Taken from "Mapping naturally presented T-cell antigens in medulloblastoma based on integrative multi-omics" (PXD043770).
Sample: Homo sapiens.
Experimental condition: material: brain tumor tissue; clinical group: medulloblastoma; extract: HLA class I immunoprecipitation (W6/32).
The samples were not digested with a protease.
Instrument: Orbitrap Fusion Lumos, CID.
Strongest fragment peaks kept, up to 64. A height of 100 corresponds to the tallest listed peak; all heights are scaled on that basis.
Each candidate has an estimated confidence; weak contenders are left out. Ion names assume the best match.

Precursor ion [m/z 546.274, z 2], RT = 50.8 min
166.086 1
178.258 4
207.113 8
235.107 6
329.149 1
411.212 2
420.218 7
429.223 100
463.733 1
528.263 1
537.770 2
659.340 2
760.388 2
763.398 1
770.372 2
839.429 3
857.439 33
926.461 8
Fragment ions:
mz,ion
429.223,y7²⁺
857.439,y7
926.461,b8
207.113,a2
420.218,y7-H2O²⁺
235.107,b2
839.429,y7-H2O
659.340,y5
760.388,y6
763.398,b7
166.086,y1
329.149,y2
463.733,b8²⁺
Candidate: SFPTTKTYF (prob. 99%)
Modified residues: none
Calculated mass: 1090.5335 Da
Stretches of unproven order: S1-F2, T5-T7